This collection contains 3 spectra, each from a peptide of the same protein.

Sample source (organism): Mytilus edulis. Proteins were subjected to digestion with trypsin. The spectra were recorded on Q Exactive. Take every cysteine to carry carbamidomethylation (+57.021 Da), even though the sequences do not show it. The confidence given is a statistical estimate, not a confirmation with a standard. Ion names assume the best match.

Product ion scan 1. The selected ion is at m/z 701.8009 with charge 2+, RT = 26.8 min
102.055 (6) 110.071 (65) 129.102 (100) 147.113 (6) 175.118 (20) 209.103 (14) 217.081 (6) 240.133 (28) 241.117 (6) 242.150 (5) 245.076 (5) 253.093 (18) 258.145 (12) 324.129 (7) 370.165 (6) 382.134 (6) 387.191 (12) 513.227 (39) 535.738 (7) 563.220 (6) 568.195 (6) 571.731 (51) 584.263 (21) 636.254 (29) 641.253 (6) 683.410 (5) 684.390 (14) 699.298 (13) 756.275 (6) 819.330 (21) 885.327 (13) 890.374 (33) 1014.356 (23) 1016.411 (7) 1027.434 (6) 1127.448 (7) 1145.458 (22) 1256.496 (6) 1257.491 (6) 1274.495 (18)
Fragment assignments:
102.055 → immonium E
110.071 → immonium H
209.103 → AH internal
217.081 → ES internal
240.133 → b2-H2O
241.117 → b2-NH3
245.076 → ED internal
253.093 → HD internal
258.145 → b2
324.129 → DAH internal
370.165 → b3-NH3
382.134 → HDE internal
387.191 → b3
513.227 → y4
563.220 → b10-NH3^2
571.731 → b10^2
584.263 → y5
636.254 → b11^2
699.298 → y6
819.330 → b7
890.374 → b8
1016.411 → y9
1027.434 → b9
1127.448 → y10-H2O
1145.458 → y10
1256.496 → y11-H2O
1257.491 → y11-H2O iso1
1274.495 → y11
Best match: KEESTEDAHDEL 0.99

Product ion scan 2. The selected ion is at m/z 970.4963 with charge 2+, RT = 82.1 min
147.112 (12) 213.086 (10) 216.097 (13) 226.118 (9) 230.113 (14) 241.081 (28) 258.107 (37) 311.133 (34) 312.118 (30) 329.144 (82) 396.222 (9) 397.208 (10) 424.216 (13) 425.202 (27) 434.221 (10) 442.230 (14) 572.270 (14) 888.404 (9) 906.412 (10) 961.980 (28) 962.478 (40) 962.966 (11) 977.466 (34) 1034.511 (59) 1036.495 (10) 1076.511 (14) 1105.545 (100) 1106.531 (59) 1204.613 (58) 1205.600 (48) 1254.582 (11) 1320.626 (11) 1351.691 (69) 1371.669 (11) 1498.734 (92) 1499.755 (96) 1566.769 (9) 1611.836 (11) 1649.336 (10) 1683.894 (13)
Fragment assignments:
147.112 → y1
230.113 → a2
241.081 → b2-NH3
258.107 → b2
311.133 → b3-H2O
312.118 → b3-NH3
329.144 → b3
424.216 → b4-H2O
425.202 → b4-NH3
442.230 → b4
572.270 → b5-NH3
961.980 → precursor-NH3^2
962.478 → precursor-NH3^2 iso1
1034.511 → y9
1105.545 → y10
1204.613 → y11
1351.691 → y12
1498.734 → y13
1611.836 → y14
Best match: QEAIFFVAGTSREEVEK 0.90

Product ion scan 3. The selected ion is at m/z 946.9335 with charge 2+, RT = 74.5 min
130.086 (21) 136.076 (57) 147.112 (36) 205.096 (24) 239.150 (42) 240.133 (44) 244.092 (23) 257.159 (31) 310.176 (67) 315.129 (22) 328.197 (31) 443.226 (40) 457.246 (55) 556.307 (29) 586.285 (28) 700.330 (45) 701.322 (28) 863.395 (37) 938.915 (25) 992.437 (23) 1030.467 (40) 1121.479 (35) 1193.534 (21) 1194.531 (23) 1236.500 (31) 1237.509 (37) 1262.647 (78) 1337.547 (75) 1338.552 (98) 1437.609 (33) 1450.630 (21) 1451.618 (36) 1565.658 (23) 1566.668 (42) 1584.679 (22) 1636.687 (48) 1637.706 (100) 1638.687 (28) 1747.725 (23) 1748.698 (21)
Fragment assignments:
130.086 → y1-NH3
136.076 → immonium Y
147.112 → y1
239.150 → b2-H2O
240.133 → b2-NH3
244.092 → NE internal
257.159 → b2
310.176 → y2
315.129 → QAD internal
328.197 → b3
443.226 → b4
457.246 → y3
556.307 → b5
586.285 → y4
700.330 → y5
863.395 → y6
992.437 → y7
1030.467 → b9
1121.479 → y8
1193.534 → b10
1194.531 → b10 iso1
1236.500 → y9
1237.509 → y9 iso1
1337.547 → y10
1338.552 → y10 iso1
1450.630 → y11
1565.658 → y12
1566.668 → b13-NH3
1636.687 → y13
1747.725 → y14-NH3
Best match: KQADITDEEYNEFYK 0.99

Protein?
HSP90B (MEDL_30224, A0A8S3SEB5).

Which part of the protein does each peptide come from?
KQADITDEEYNEFYK (11-25), QEAIFFVAGTSREEVEK (198-214), KEESTEDAHDEL (419-430).

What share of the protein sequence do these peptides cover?
10%, that is 44 of 430 residues.